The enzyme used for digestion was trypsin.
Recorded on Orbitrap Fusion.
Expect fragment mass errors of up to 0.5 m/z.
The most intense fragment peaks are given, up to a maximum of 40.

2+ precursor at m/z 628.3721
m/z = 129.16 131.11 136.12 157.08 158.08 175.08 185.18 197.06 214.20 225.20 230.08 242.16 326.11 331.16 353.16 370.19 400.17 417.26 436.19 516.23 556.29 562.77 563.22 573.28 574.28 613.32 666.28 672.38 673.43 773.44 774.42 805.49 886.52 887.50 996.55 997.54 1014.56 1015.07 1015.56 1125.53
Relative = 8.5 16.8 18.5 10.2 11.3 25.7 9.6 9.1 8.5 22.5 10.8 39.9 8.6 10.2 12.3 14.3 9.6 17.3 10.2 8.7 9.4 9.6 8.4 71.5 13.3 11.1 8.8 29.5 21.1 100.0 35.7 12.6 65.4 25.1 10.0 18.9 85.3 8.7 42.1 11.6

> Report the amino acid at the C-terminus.
R = arginine.

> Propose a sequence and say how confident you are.
LQQLTVGVLER (secure)

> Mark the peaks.
y(1) +R 175.08; y(3) +LE 417.26; y(4) +V 516.23; y(5) +G 573.28; y(6) +V 672.38; y(7) +T 773.44; y(8) +L 886.52; y(9) +Q 1014.56; b(2) +LQ 242.16; b(3) +Q 370.19; y(1)-H2O 157.08; y(1)-NH3 158.08; y(3)-NH3 400.17; y(9)-H2O 996.55; y(9)-NH3 997.54; b(2)-NH3 225.20; b(3)-NH3 353.16; b(6)-NH3 666.28; a(2) 214.20; y(5)-NH3 or a(5) 556.29; y(5) M+1 574.28; y(7) M+1 774.42; y(8) M+1 887.50

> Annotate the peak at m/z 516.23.
Peak at m/z 516.23, assigned y(4): the last 4 residues (VLER), charge 1+.